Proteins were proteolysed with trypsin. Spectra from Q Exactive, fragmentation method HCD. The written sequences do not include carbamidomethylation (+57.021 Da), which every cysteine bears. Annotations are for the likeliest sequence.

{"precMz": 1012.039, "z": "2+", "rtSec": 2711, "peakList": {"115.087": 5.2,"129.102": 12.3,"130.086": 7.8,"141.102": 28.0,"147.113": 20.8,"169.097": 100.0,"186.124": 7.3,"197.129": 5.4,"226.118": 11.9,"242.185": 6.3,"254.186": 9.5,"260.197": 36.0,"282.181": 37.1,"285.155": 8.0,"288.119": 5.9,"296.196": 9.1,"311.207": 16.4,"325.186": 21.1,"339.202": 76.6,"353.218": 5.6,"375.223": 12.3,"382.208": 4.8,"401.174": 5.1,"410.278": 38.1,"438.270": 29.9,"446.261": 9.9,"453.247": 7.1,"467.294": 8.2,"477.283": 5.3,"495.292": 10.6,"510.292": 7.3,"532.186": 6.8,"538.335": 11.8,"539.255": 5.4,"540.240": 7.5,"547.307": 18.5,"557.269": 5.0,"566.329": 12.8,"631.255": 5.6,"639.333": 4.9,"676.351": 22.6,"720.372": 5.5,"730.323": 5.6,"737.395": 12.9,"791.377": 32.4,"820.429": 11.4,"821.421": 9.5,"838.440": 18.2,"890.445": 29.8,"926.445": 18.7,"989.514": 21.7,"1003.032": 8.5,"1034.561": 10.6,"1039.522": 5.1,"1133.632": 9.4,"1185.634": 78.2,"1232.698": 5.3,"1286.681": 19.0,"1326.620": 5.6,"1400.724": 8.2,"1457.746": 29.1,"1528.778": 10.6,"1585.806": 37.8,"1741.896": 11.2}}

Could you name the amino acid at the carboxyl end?
Lysine, K.

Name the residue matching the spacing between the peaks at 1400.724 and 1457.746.
The observed gap, 57.022, agrees with the residue mass of glycine (G), 57.021.

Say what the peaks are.
147.113 → y1
260.197 → y2
375.223 → y3
446.261 → y4
547.307 → y5
676.351 → y6
791.377 → y7
890.445 → y8
989.514 → y9
1185.634 → y11
1286.681 → y12
1400.724 → y13
1457.746 → y14
1528.778 → y15
1585.806 → y16
1741.896 → y18
169.097 → b2
282.181 → b3
339.202 → b4
438.270 → b5
495.292 → b6
566.329 → b7
737.395 → b9
838.440 → b10
1034.561 → b12
1133.632 → b13
1232.698 → b14
129.102 → y1-H2O
130.086 → y1-NH3
242.185 → y2-H2O
477.283 → b6-H2O
720.372 → b9-NH3
820.429 → b10-H2O
821.421 → b10-NH3
141.102 → a2
254.186 → a3
311.207 → a4
410.278 → a5
467.294 → a6
538.335 → a7
1003.032 → precursor-H2O(2+)
197.129 → internal-PV
285.155 → internal-GVGA
288.119 → internal-TAD
296.196 → internal-PVV
510.292 → internal-PVVVD
639.333 → internal-PVVVDE

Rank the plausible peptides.
PAIGVGAGNTPVVVDETADIK
Certainty: 99%

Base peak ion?
m/z 169.097 is b2: the first 2 residues (PA), charge 1+.